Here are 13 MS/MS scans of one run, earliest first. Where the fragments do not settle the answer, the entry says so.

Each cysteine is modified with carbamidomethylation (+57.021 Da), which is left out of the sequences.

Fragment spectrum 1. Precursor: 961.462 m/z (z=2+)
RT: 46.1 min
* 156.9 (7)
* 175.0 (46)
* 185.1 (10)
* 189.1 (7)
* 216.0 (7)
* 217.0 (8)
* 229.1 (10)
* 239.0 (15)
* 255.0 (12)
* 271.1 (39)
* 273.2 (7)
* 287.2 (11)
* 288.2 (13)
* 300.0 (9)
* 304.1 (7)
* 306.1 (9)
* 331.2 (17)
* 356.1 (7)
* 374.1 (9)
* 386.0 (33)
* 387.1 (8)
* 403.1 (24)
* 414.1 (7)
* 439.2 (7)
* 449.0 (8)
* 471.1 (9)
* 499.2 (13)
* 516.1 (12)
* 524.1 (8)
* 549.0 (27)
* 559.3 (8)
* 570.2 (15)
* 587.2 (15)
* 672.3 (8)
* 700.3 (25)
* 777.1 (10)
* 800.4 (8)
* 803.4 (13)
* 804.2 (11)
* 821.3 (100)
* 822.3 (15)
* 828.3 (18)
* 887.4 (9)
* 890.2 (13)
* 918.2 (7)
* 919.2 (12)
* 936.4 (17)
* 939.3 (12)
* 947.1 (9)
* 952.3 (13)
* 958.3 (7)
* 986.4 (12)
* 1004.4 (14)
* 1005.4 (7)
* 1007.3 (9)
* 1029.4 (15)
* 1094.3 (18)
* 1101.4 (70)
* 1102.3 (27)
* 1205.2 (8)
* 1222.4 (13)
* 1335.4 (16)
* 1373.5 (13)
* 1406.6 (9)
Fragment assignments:
y1-H2O+ 156.9
y1+ 175.0
b2-NH3+ 271.1
b2+ 288.2
y2+ 304.1
y3-NH3+ 374.1
b3-NH3+ 386.0
b3-NH3+ 13C 387.1
b3+ 403.1
b4-NH3+ 499.2
b4+ 516.1
y5+ 549.0
a5+ 559.3
b5-NH3+ 570.2
b5+ 587.2
a6+ 672.3
b6+ 700.3
a7+ 800.4
y8+ 821.3
y8+ 13C 822.3
b7+ 828.3
a8+ 887.4
y9-H2O+ 918.2
y9-NH3+ 919.2
y9+ 936.4
prec-H2O++ 952.3
a9+ 958.3
b9+ 986.4
y10+ 1007.3
y11+ 1094.3
b10+ 1101.4
b10+ 13C 1102.3
y12+ 1222.4
y13+ 1335.4
b13+ 1373.5
y14+ 1406.6
Shortlist:
1) MRDLALQSAN[Deamidated]GTNSASER [almost certain]
Elemental formula: C75H128N26O31S | Order not shown by the fragments: M1-R2, G11-N13, S14-S16

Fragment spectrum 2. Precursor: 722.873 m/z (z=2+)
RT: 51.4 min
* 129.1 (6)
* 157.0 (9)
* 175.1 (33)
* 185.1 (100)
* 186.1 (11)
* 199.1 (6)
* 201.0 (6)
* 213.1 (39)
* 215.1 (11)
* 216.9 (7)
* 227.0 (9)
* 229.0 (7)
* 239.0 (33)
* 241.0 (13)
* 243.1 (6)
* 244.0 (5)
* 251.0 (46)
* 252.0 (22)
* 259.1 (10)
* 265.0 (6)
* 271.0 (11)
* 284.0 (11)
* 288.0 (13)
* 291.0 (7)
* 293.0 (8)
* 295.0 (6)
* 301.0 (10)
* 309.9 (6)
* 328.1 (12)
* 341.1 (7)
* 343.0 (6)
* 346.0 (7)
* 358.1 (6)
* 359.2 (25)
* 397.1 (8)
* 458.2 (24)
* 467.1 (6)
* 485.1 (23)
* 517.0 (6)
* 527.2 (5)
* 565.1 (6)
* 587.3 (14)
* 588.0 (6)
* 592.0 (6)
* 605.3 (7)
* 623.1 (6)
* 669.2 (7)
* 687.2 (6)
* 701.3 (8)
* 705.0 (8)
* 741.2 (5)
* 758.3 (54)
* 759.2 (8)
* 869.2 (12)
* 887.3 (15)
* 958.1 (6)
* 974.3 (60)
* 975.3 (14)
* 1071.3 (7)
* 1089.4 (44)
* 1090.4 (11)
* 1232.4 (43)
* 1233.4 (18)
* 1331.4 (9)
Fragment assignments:
y1-H2O+ 157.0
y1+ 175.1
a2+ 185.1
b2+ 213.1
y2-NH3+ 271.0
y2+ 288.0
a3+ 328.1
y3-H2O+ 341.1
y3+ 359.2
y4+ 458.2
y5+ 587.3
b6-H2O+ 669.2
b6+ 687.2
y6+ 701.3
y7-NH3+ 741.2
y7+ 758.3
y7+ 13C 759.2
y8+ 887.3
y9+ 974.3
y9+ 13C 975.3
y10-H2O+ 1071.3
y10+ 1089.4
y10+ 13C 1090.4
y11+ 1232.4
y11+ 13C 1233.4
y12+ 1331.4
Shortlist:
1) IVE[Methyl]DSEGNEVAIR [highly likely]
Elemental formula: C60H101N17O24 | Order not shown by the fragments: none

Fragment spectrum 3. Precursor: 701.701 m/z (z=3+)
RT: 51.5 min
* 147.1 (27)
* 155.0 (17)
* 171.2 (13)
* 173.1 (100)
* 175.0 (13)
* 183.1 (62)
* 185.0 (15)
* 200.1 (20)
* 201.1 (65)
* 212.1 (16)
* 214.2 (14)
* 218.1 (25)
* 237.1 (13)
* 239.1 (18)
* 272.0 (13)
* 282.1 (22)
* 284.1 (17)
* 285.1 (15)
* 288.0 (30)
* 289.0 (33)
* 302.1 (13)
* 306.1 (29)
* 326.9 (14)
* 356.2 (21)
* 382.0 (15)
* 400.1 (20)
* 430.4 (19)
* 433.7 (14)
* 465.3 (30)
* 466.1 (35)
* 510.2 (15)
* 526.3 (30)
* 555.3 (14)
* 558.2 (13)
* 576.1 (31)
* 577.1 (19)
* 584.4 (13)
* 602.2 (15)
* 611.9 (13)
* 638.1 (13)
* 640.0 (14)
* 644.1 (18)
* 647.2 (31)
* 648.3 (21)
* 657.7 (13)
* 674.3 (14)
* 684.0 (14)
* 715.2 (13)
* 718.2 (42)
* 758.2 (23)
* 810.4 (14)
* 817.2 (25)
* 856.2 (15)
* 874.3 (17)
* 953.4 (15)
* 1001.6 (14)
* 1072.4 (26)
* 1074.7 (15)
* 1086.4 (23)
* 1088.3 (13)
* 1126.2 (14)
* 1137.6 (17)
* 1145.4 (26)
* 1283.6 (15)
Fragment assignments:
a2+ 173.1
b2+ 201.1
y2+ 218.1
a3+ or y3-NH3+ 272.0
b3-H2O+ 282.1
y3+ 289.0
y10++ 466.1
y6-H2O+ 558.2
y6+ 576.1
y19+++ 602.2
y7+ 647.2
y8+ 718.2
y9+ 817.2
y12+ 1088.3
y13+ 1145.4
Shortlist:
1) VTVTATM[Oxidation]THGSALVAAGTEAAK [almost certain]
Elemental formula: C88H151N25O32S | Termini: one end was not made by the enzyme | Order not shown by the fragments: V1-T2, T4-H9, S11-A12, G17-E19, A21-K22

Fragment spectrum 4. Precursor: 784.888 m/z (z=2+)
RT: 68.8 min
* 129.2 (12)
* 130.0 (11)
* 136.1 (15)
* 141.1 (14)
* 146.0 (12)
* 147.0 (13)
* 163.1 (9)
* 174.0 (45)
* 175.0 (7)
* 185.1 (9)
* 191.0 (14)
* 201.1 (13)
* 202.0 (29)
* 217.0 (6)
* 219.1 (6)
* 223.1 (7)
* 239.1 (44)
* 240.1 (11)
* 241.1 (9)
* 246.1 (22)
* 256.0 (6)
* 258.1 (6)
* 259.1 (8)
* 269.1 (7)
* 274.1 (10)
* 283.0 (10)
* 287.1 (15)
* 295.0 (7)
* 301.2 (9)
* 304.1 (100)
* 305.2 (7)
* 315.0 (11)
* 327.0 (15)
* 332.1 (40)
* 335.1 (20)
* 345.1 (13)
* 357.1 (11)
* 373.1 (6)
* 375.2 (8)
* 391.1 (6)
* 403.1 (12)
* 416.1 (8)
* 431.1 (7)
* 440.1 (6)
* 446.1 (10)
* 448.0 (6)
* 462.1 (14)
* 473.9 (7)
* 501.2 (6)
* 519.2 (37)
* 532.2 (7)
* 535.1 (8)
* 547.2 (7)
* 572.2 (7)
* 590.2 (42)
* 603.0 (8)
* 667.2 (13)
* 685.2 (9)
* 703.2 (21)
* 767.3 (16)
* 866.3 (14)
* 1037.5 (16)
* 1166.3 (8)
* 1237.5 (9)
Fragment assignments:
immonium Y 136.1
y1+ 147.0
a1+ 191.0
y2+ 246.1
a2+ 304.1
b2-NH3+ 315.0
b2+ 332.1
y3-H2O+ 357.1
b3+ 403.1
y4+ 462.1
y5-H2O+ 501.2
y5+ 519.2
b4+ 532.2
y6+ 590.2
b6-H2O+ 685.2
b6+ or y7+ 703.2
b7+ or y8+ 866.3
y10+ 1037.5
y12+ 1237.5
Shortlist:
1) W[Dioxidation]LAEGNYLAGSEVK [highly likely]
Elemental formula: C70H105N17O24 | Order not shown by the fragments: W1-L2, G5-L8, S11-E12

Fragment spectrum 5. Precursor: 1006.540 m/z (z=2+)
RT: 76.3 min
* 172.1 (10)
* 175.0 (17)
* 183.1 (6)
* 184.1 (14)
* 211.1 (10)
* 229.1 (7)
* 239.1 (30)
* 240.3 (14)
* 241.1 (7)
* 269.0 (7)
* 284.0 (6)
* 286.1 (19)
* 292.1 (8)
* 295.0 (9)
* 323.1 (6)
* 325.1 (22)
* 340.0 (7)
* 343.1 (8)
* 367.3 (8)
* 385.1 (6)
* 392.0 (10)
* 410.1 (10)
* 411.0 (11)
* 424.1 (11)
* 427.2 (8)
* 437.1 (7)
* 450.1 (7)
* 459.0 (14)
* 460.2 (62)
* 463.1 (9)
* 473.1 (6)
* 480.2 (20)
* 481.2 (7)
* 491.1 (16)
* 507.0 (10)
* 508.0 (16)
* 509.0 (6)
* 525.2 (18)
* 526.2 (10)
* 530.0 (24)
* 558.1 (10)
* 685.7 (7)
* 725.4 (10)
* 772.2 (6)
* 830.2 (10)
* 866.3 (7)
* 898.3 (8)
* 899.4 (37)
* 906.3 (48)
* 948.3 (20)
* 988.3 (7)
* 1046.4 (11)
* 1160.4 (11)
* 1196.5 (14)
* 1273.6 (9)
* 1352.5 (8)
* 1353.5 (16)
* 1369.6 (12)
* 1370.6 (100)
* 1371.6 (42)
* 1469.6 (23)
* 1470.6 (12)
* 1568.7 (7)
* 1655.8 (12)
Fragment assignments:
b2+ 172.1
y1+ 175.0
b3-NH3+ 269.0
b3+ 286.1
b4-NH3+ 340.0
y3-H2O+ 385.1
b5-NH3+ 427.2
y4+ 460.2
b6-H2O+ 525.2
y5-NH3+ 558.1
y12++ 685.7
y8+ 899.4
b10-H2O+ 948.3
y9+ 1046.4
y10+ 1160.4
y11+ 1273.6
y12-NH3+ 1353.5
y12+ 1370.6
y12+ 13C 1371.6
y13+ 1469.6
y13+ 13C 1470.6
y14+ 1568.7
y15+ 1655.8
Shortlist:
1) GNNASVVPINFPVKDGIN[Deamidated]R [highly likely]
Elemental formula: C88H142N26O28 | Order not shown by the fragments: G1-N2, P12-D15, G16-N18

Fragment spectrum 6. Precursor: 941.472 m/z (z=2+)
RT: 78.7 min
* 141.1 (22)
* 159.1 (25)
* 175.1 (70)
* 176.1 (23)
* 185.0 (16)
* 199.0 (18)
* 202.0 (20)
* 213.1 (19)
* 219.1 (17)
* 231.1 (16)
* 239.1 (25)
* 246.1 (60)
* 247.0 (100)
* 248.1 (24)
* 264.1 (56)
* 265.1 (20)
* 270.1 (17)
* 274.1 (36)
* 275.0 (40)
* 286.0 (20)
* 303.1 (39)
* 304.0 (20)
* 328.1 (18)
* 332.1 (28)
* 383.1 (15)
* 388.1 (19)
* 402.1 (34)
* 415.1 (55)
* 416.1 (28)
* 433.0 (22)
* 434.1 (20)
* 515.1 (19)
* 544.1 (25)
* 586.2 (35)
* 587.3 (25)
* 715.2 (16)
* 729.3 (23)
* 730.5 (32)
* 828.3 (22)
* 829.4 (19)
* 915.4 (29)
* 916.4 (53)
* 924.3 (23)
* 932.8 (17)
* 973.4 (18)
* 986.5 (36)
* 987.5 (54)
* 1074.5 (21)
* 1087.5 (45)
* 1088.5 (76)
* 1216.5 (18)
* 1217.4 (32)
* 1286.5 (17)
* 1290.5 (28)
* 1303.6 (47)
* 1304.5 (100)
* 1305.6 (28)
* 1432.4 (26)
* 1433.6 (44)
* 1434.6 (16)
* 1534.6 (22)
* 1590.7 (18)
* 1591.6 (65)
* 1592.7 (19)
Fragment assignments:
y1+ 175.1
a2+ 264.1
b2-H2O+ 274.1
b2-NH3+ 275.0
y2-NH3+ 286.0
y2+ 303.1
b3-NH3+ 332.1
y3+ 402.1
b4-NH3+ 433.0
y5+ 586.2
y6+ 715.2
y7+ 828.3
y8+ 915.4
y9+ 986.5
y10+ 1087.5
y11+ 1216.5
y12-NH3+ 1286.5
y12+ 1303.6
y15+ 1590.7
Shortlist:
1) QYGTESQ[Deamidated]TASIEALVQR [highly likely]
Elemental formula: C79H128N22O31 | Order not shown by the fragments: Q1-Y2, G3-E5, A13-L14

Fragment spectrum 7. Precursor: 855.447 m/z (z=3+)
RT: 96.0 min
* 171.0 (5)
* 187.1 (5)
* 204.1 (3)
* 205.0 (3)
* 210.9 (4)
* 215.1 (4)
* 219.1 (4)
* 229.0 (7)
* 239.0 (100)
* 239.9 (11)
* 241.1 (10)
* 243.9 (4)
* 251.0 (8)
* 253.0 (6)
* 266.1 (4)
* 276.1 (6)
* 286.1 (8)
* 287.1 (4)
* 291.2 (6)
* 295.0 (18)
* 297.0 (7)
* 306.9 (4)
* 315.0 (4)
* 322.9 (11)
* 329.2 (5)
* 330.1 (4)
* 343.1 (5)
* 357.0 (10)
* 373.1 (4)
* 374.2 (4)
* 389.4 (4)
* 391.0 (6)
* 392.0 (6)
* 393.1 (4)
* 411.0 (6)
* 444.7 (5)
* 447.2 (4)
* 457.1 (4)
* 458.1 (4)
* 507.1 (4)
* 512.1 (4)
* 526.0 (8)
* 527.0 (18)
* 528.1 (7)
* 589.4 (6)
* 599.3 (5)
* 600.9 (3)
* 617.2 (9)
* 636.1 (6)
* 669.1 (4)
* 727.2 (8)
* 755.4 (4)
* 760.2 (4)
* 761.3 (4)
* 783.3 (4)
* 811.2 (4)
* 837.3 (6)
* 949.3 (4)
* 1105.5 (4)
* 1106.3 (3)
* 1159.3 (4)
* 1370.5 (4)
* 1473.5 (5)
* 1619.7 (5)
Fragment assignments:
b2+ 171.0
y2+ 204.1
b3+ 286.1
y3+ 291.2
b4+ 357.0
y4-H2O+ 374.2
y4+ 392.0
y5+ 507.1
y12++ 617.2
y6+ 636.1
y9+ 949.3
y11+ 1105.5
y13+ 1370.5
Shortlist:
1) LGDAVDFQVFTHKGVTLVEDTSGK at M+1 [highly likely]
Elemental formula: C114H179N29O38 | Order not shown by the fragments: L1-G2, V5-T11, G14-V15, T16-V18, G23-K24

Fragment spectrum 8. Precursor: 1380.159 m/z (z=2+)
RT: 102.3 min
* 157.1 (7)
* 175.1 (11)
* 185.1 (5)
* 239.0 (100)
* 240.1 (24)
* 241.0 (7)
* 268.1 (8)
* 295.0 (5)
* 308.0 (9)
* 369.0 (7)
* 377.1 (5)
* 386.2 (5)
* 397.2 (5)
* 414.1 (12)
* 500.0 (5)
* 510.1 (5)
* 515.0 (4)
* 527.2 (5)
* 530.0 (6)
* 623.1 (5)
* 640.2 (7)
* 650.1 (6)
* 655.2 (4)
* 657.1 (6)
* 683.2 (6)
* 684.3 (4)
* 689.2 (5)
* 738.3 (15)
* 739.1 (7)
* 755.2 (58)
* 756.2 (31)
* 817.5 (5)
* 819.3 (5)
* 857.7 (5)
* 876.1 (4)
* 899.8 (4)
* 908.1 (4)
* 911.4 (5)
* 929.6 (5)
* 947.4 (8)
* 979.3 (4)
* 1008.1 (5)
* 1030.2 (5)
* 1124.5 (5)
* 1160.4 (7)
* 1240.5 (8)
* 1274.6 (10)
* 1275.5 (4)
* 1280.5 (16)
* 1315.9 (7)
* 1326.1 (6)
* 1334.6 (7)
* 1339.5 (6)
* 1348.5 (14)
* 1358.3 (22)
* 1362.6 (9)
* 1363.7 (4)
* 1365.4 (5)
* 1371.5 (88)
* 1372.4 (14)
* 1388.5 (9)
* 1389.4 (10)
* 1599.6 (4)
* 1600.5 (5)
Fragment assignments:
y1-H2O+ 157.1
y1+ 175.1
b2-NH3+ 268.1
y3+ 377.1
a3+ 386.2
b3-NH3+ 397.2
b3+ 414.1
b4-NH3+ 510.1
b4+ 527.2
b5-NH3+ 623.1
b5+ 640.2
y5+ 650.1
b6-NH3+ 738.3
b6-NH3+ 13C 739.1
b6+ 755.2
b6+ 13C 756.2
b17-H2O++ 947.4
y8+ 979.3
b9+ 1030.2
b12+ 1388.5
y14+ 1600.5
Shortlist:
1) RQEIIDSMGENN[Deamidated]GFTSMVVLCTTR [more likely than not]

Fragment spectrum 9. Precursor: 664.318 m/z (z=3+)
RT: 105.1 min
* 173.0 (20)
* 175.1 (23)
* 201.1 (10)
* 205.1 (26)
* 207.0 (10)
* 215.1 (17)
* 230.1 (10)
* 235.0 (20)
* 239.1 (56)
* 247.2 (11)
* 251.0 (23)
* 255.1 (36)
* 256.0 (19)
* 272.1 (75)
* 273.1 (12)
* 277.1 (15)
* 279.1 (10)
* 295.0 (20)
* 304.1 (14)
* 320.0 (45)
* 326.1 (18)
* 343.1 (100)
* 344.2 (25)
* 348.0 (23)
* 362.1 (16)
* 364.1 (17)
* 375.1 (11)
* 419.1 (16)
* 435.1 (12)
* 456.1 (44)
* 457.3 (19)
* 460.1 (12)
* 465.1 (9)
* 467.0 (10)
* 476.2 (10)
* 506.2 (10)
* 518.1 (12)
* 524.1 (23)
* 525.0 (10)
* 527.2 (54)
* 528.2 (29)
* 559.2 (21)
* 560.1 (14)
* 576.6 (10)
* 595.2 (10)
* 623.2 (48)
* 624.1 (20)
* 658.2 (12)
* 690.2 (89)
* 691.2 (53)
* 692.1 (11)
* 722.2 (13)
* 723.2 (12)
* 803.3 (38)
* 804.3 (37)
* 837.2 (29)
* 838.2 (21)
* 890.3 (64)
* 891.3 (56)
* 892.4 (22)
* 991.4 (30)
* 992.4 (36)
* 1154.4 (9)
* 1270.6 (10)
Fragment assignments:
y1+ 175.1
b2+ 205.1
y2+ 272.1
b3+ 320.0
y3-NH3+ 326.1
y3+ 343.1
y4+ 456.1
b4+ 467.0
b5+ 524.1
b5+ 13C 525.0
y5+ 527.2
a6+ or b11++ 595.2
b6+ 623.2
b6+ 13C 624.1
prec-H2O+++ 658.2
y6+ 690.2
b7+ 722.2
y7+ 803.3
b8+ 837.2
y8+ 890.3
y9+ 991.4
y10+ 1154.4
Shortlist:
1) M[Oxidation]GDFGVVDYTSLM[Dioxidation]ALAPR [highly likely]
Elemental formula: C86H135N21O29S2 | Order not shown by the fragments: M1-G2

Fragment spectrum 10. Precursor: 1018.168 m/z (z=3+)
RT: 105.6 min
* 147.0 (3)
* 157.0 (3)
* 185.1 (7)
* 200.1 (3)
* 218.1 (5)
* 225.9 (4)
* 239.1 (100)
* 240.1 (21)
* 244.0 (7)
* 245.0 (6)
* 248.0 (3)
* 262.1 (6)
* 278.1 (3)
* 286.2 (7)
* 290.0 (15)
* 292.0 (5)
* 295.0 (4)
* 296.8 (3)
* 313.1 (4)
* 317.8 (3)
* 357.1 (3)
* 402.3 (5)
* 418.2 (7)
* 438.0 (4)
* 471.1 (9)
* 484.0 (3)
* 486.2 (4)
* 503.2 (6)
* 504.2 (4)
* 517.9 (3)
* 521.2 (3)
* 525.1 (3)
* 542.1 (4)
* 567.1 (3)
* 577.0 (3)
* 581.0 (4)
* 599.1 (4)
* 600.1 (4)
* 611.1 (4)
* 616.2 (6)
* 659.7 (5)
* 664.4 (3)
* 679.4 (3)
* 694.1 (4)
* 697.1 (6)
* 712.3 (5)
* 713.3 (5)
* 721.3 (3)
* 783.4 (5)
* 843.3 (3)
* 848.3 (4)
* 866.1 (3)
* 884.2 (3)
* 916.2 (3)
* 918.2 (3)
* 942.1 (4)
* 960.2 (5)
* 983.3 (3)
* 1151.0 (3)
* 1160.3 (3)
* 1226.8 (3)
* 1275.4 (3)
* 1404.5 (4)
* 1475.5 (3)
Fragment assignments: -
Shortlist: no peptide assigned

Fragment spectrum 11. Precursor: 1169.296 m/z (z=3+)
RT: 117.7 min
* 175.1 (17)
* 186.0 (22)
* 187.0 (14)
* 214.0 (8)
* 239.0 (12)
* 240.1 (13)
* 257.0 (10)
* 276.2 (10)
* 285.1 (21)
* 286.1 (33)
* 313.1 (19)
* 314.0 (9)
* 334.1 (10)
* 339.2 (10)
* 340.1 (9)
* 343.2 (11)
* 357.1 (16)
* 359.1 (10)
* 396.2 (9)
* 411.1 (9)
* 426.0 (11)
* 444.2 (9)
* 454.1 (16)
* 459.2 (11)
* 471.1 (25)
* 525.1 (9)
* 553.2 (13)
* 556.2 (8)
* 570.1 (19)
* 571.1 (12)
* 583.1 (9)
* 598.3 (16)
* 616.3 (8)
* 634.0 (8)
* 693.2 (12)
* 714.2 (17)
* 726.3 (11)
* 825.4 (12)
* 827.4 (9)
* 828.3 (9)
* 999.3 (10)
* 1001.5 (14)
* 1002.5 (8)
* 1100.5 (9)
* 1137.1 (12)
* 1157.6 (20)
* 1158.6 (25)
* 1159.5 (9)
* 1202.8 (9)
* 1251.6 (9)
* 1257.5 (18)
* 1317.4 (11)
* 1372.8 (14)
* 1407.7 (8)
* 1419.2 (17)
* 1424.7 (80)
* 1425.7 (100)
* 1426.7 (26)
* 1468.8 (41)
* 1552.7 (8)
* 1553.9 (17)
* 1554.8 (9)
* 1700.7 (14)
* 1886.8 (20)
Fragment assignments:
y1+ 175.1
y2-H2O+ 285.1
b3+ 286.1
b4+ 357.1
b5-NH3+ 454.1
b5+ 471.1
b6-NH3+ 553.2
b6+ 570.1
y5-NH3+ 598.3
b8+ 726.3
y7+ 827.4
y10+ 1100.5
y11+ 1157.6
y23-H2O++ 1251.6
y24++ 1317.4
y14-NH3+ 1407.7
y26++ 1419.2
y14+ 1424.7
y27++ 1468.8
b30++ 1552.7
Shortlist:
1) ADVANVVGFIDDQ[Deamidated]QFGEFKPAVGTTALVNVVKR [less likely]
2) ADVANVVGFIDDQQ[Deamidated]FGEFKPAVGTTALVNVVKR [less likely]
3) ADVANVVGFIDDQQFGEFKPAVGTTALVN[Deamidated]VVKR [less likely]
4) ADVANVVGFIDDQQFGEFKPAVGTTALVNVVKR at M+1 [less likely]

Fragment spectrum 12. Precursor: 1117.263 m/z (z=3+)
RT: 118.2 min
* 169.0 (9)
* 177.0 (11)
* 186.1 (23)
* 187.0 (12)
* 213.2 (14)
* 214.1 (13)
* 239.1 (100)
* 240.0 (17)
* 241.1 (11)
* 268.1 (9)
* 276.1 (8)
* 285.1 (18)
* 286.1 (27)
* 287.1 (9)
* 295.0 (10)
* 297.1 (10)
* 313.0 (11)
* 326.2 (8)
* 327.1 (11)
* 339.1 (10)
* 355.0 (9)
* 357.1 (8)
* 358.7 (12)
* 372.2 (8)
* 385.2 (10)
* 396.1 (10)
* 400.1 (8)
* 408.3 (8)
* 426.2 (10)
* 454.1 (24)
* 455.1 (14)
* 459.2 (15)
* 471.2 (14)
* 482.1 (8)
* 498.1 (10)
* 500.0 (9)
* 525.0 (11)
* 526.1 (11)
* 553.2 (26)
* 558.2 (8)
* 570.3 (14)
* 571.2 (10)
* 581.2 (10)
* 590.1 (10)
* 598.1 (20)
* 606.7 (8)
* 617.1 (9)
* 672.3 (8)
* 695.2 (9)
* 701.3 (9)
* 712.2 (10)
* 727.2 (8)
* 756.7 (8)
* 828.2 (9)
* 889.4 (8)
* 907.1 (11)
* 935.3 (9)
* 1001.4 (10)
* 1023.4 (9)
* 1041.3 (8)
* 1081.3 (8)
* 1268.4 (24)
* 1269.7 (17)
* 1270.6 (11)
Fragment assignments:
b2-H2O+ 169.0
b3-H2O+ 268.1
b3+ 286.1
b4-H2O+ 339.1
b4+ 357.1
b5-NH3+ 454.1
y4+ 459.2
b5+ 471.2
y5+ 558.2
b6+ 570.3
y10+ 1001.4
b19++ 1041.3
Shortlist:
1) ADVANVVGFIDDQQFGEFKPAVGTTALVNVVK at M+1 [highly likely]
Elemental formula: C152H238N38O47 | Order not shown by the fragments: A1-V3, V7-K19, P20-V22, G23-L27, N29-K32

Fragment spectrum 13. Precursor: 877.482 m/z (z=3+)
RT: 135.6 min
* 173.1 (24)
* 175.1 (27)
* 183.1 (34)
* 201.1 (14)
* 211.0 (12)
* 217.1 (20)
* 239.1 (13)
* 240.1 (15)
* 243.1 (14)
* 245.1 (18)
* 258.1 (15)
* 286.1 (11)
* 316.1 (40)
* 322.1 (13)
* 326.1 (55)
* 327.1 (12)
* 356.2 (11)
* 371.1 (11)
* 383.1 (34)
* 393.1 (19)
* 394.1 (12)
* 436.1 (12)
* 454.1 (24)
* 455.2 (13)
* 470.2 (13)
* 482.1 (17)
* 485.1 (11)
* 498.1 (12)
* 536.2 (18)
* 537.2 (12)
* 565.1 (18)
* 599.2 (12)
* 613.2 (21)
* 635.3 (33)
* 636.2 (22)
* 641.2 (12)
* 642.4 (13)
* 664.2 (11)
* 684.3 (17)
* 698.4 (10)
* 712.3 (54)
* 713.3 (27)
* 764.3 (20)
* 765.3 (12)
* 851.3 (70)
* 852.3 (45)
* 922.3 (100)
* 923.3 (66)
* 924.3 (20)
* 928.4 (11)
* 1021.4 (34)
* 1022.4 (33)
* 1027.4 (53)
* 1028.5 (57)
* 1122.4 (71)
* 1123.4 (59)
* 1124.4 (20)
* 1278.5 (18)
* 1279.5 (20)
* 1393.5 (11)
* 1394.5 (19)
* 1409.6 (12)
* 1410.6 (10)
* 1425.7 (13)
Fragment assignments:
y1+ 175.1
b2-H2O+ 240.1
b4++ 243.1
b2+ 258.1
y2+ 322.1
b3+ 371.1
y6++ 383.1
y3+ 393.1
y4+ 536.2
b5+ 613.2
y5+ 635.3
a6+ 684.3
b6+ 712.3
b6+ 13C 713.3
y6+ 764.3
y6+ 13C 765.3
y7+ 851.3
y7+ 13C 852.3
y8+ 922.3
y8+ 13C 923.3
a8+ 928.4
y9+ 1021.4
b9+ 1027.4
y10+ 1122.4
y10+ 13C 1123.4
y12+ 1278.5
y13+ 1393.5
b13+ 1409.6
b13+ 13C 1410.6
Shortlist:
1) KEIIEVPFAPLDGVTVASEVE[Methyl]AFR [highly likely]
Elemental formula: C121H192N28O37 | Order not shown by the fragments: K1-E2, P7-A9, P10-L11

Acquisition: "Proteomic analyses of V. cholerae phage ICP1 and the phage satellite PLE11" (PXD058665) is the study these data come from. Species in the dataset: Vibrio cholerae O1 biovar El Tor str. N16961 and Vibrio phage ICP1_2006_E. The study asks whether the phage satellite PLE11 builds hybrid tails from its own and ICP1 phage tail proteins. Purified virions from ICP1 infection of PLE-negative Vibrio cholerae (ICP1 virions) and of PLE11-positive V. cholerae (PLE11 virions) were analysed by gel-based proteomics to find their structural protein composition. Virions purified by micellar extraction, centrifugation and gel filtration; pooled fractions run on SDS-PAGE, lanes cut and trypsin digested in gel; nanoLC C18 140-min gradient, Orbitrap Fusion Lumos data-dependent top-20 MS/MS; PEAKS search. Experimental condition: strain: ICP1_2006_Dha_E deltaCRISPR deltacas2-3; material: purified ICP1 virions; genotype: PLE-negative host; treatment: infection with ICP1_2006_Dha_E deltaCRISPR deltacas2-3 at MOI 2.5. Cleaved with trypsin. The mass spectrometer used was Orbitrap Fusion Lumos, with HCD as the fragmentation method. The fragment scans are low resolution (about ±0.5 m/z).